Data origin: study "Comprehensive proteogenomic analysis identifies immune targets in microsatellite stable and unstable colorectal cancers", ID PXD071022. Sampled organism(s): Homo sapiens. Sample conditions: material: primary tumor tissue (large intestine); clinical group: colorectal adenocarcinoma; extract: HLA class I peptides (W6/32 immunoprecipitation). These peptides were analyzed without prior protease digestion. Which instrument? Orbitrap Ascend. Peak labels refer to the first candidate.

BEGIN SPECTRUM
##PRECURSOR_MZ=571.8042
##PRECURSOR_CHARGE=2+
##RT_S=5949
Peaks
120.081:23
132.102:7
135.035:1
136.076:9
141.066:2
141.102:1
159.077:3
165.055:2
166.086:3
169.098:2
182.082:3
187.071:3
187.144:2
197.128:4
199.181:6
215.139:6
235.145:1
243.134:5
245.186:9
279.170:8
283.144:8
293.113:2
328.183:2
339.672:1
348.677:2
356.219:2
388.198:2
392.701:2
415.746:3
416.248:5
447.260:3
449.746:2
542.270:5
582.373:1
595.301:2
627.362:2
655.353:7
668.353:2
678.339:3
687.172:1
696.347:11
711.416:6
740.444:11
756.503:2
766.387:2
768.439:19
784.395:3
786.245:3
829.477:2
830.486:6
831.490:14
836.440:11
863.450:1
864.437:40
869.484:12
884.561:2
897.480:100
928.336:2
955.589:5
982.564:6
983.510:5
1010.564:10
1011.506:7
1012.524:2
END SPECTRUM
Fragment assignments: 132.102 y1; 279.170 y2; 447.260 y4; 595.301 b4; 696.347 b5; 348.677 b5²⁺; 864.437 b7; 1011.506 b8; 678.339 b5-H2O; 339.672 b5-H2O²⁺; 388.198 b6-H2O²⁺; 668.353 a5; 836.440 a7; 983.510 a8; 120.081 Imm-F; 136.076 Imm-Y
Proposed peptides:
1. RYQFTPAFL, probability 95%
Precursor error: +1.6 ppm; Matched intensity: 31%; Backbone bonds with an ion: 4 of 8; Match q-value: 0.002; Order taken from the database: R1-F4, P6-A7
Another precursor seems to contribute: GEAQRLIEIL [z=2] - 187.071 b2; 245.186 y2; 542.270 b5; 655.353 b6; 756.503 y6; 768.439 b7; 884.561 y7; 897.480 b8; 955.589 y8; 1010.564 b9